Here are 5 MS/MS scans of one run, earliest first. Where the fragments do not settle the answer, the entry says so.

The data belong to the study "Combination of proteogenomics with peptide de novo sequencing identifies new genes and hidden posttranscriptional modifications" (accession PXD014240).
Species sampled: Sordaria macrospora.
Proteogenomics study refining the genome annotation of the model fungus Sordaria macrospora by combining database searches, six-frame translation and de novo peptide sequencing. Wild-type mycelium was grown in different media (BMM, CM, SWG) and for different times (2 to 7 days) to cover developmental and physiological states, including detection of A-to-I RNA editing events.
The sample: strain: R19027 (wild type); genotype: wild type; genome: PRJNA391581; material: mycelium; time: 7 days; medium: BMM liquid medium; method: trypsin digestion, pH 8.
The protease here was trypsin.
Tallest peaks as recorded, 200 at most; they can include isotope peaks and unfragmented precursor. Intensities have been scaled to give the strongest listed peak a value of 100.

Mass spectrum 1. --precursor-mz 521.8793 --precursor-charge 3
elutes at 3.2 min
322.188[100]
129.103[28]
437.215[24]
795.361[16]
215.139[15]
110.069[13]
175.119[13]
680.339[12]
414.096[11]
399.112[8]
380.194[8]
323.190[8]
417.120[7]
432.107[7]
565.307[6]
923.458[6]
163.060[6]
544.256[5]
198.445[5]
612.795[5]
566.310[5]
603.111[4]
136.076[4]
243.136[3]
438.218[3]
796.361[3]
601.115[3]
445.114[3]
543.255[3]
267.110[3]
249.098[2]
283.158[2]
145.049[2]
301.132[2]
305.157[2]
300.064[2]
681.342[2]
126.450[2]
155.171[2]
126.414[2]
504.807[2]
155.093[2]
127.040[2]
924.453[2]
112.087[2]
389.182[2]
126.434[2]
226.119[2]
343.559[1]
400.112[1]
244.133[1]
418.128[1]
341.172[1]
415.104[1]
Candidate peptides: unassigned
Neutral mass: 1562.616 Da

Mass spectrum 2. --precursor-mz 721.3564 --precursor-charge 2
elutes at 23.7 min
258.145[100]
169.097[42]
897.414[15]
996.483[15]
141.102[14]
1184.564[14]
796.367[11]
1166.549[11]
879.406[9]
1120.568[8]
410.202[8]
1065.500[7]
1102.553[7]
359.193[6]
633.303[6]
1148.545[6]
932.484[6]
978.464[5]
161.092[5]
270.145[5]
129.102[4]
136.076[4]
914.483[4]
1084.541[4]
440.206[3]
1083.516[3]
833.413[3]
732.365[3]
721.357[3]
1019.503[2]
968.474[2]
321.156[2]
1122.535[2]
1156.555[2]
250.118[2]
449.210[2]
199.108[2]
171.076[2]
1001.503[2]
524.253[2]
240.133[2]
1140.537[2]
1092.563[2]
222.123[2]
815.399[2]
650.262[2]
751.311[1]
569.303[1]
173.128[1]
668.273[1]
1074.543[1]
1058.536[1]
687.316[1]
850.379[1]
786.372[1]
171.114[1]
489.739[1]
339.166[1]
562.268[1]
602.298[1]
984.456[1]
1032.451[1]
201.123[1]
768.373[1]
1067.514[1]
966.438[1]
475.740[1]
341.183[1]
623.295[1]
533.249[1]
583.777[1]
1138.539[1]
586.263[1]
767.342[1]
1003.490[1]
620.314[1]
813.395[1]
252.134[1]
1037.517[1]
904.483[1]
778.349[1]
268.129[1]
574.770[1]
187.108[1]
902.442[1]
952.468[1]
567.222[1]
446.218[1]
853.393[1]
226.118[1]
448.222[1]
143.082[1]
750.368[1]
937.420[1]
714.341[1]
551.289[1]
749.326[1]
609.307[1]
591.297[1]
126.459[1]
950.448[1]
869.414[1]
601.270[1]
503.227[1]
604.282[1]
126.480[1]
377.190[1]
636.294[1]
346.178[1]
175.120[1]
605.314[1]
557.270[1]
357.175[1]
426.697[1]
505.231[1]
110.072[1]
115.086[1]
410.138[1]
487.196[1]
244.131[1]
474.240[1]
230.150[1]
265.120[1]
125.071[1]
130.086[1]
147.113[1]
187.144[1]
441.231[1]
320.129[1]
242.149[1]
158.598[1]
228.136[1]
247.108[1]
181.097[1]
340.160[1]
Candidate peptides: not identified
Neutral mass: 1440.698 Da

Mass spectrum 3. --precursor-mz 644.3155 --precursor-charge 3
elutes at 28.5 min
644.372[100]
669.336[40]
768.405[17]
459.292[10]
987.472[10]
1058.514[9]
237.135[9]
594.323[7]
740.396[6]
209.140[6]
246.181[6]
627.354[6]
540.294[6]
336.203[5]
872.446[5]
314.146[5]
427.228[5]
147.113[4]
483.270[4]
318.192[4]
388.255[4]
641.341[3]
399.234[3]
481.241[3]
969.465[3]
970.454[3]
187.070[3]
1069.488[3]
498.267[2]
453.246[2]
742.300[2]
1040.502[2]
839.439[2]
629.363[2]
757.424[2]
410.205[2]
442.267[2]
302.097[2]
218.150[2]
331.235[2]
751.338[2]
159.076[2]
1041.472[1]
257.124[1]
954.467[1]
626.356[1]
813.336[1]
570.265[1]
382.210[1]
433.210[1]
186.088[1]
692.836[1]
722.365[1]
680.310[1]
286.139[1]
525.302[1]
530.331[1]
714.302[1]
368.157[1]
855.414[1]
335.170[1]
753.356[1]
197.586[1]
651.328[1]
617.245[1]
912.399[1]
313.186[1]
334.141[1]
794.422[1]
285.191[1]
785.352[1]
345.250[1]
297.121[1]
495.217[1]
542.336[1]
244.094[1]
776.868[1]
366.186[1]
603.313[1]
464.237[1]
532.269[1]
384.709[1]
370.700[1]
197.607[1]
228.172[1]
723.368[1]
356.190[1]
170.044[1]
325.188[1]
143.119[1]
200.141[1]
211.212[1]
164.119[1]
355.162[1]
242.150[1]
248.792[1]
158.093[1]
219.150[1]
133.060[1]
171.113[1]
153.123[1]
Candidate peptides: unidentified
Neutral mass: 1929.925 Da

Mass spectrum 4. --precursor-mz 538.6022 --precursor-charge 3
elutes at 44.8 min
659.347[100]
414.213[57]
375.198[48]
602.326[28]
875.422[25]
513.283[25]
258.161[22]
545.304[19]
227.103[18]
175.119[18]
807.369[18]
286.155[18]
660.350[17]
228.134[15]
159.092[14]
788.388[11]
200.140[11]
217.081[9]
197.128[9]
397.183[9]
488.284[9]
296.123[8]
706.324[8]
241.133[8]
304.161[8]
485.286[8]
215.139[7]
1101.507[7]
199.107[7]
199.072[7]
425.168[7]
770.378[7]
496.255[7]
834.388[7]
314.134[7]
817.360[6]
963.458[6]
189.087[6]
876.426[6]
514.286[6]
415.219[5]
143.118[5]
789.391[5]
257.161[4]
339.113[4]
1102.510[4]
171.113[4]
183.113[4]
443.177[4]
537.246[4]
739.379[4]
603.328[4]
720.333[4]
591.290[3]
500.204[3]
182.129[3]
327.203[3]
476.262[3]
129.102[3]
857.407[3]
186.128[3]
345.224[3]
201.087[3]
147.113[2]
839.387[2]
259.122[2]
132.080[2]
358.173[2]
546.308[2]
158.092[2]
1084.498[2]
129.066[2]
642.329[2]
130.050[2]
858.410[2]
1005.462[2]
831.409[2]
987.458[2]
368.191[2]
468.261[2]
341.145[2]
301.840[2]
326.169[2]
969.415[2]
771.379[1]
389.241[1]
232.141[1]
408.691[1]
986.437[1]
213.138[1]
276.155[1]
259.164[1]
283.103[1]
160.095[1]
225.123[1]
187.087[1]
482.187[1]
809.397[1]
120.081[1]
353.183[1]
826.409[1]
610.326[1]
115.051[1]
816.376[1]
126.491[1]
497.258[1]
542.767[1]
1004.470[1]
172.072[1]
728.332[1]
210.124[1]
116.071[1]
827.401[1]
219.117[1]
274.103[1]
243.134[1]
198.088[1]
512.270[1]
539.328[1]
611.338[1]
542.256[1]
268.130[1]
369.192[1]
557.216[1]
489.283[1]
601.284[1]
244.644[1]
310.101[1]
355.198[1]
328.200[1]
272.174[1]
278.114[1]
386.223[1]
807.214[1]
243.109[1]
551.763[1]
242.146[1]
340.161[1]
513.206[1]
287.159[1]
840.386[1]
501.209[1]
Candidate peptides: no reliable match
Neutral mass: 1612.785 Da

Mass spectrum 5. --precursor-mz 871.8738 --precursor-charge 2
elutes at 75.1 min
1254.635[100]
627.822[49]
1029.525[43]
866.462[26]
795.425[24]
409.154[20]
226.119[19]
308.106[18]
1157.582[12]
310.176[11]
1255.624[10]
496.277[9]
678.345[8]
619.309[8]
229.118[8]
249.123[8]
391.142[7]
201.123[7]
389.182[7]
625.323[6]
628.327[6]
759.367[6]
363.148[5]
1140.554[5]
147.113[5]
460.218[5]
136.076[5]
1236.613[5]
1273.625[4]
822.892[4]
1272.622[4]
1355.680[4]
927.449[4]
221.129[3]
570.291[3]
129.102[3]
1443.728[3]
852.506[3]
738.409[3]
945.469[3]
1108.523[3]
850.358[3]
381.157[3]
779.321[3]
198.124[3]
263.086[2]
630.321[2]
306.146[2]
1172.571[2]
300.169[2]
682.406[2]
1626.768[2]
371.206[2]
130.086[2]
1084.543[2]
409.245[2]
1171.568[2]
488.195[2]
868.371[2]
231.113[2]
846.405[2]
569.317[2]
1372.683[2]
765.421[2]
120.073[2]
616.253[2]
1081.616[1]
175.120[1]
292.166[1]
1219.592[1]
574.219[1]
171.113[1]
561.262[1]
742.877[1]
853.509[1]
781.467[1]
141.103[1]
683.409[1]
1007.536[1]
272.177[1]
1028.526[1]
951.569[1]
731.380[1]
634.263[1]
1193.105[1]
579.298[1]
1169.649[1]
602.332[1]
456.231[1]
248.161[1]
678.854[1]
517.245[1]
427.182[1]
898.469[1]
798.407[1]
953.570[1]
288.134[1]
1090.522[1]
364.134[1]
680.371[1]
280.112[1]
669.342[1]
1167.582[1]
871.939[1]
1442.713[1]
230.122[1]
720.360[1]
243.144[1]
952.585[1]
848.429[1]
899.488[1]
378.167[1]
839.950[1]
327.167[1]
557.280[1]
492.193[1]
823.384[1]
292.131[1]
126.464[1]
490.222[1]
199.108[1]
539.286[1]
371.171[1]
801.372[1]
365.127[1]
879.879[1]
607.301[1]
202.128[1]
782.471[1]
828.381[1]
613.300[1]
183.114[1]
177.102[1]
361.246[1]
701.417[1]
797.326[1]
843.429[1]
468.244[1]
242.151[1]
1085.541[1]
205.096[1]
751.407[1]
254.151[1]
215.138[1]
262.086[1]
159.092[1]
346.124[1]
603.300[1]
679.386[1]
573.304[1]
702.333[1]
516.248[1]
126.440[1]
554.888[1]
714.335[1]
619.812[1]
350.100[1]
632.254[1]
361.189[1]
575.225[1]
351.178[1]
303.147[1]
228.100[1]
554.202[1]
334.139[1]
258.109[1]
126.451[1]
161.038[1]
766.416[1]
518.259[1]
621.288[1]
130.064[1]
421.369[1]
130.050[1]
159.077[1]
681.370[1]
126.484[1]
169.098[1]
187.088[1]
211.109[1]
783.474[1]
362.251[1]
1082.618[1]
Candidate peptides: unknown
Neutral mass: 1741.733 Da
Part of the spectrum fits: LWAVTSGEFAGTTFVR [z=2] - 175.120 y1, 300.169 b2, 371.206 b3, 680.371 y6, 751.407 y7, 1084.543 y10, 1171.568 y11, 1272.622 y12